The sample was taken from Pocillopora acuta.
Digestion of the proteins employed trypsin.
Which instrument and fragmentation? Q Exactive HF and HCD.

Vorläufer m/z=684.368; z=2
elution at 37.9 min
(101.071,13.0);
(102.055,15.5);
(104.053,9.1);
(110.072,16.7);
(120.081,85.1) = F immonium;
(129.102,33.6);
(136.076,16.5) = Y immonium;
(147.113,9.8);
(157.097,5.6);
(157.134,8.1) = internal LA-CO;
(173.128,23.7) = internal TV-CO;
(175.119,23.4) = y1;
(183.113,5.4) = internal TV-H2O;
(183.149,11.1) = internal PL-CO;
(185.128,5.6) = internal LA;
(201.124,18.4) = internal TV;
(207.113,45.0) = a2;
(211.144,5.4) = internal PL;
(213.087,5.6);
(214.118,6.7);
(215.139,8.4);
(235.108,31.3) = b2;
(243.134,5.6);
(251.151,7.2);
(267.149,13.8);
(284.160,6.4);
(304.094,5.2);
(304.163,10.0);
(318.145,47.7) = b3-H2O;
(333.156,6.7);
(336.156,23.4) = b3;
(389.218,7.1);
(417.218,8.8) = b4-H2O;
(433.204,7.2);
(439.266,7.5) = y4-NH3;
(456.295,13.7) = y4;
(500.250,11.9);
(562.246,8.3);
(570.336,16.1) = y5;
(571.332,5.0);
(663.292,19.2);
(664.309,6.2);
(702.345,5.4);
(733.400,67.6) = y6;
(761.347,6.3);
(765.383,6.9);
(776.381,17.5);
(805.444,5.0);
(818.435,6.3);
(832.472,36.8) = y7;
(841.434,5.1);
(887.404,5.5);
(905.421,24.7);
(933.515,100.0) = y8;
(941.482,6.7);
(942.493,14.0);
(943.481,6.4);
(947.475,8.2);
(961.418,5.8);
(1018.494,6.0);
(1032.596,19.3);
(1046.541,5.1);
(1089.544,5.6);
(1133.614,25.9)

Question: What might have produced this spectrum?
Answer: SFTVTVYNPLAR
Assignment confidence: very high, 99%
Next best: none

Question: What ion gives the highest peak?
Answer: The ion y8 gives the peak at m/z 933.515; it corresponds to the last 8 residues (TVYNPLAR), charge 1+.

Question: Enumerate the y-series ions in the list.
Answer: y1, y4, y5, y6, y7 and y8.